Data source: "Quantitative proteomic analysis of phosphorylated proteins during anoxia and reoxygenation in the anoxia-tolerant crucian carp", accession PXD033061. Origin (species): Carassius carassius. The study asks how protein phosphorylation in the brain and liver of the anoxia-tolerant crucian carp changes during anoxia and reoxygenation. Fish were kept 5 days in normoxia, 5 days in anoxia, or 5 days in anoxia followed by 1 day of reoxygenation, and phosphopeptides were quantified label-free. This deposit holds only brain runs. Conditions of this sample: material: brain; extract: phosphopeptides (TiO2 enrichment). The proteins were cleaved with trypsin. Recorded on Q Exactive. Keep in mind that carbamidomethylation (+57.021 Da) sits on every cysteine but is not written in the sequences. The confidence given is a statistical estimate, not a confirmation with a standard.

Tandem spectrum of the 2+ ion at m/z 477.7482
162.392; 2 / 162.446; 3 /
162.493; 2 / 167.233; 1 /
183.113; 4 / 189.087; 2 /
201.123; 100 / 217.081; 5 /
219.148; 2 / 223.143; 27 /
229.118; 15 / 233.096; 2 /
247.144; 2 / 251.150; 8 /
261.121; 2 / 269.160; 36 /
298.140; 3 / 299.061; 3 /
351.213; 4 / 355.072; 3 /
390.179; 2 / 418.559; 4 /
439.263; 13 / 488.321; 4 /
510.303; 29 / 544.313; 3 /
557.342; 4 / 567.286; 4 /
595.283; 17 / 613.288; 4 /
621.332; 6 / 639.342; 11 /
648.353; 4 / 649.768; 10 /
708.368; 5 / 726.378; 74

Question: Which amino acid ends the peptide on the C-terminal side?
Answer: The residue is leucine or isoleucine (L/I).

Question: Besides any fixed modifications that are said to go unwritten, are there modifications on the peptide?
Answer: No.

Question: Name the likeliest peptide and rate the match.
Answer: DLSEAGLHL (0.99)

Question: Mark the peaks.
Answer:
y2 269.160
y4 439.263
y5 510.303
y6 639.342
y7 726.378
b2 229.118
y2-H2O 251.150
y6-H2O 621.332
y7-H2O 708.368
b3-H2O 298.140
a2 201.123
internal-SE-CO 189.087
internal-SE 217.081

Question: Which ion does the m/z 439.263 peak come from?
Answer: The signal at m/z 439.263 corresponds to y4, namely the last 4 residues (GLHL), charge 1+.

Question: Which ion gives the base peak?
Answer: At m/z 201.123 the ion is a2, which denotes the first 2 residues (DL), charge 1+, minus CO.